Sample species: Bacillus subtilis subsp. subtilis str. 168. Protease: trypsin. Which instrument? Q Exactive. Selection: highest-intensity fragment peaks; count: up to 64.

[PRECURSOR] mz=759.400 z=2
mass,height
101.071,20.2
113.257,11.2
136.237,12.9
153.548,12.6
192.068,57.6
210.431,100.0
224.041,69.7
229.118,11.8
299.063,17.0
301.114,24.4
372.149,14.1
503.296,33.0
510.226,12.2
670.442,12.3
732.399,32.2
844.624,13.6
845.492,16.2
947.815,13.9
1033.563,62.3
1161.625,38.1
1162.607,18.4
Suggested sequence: IDQGASTITQQLSR, high, 90%
Share of listed intensity explained: 42%
Bonds covered: 6 of 13
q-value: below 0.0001
Precursor neutral mass: 1516.785 Da
Stretches of unproven order: I1-D2, G4-A5, S6-T7, T9-Q10, Q11-R14
Fragment matches: 1033.563 y9; 1161.625 y11; 503.296 y4; 732.399 y6; 301.114 DQG internal; 101.071 immonium Q; 845.492 y7; 372.149 DQGA internal; 229.118 b2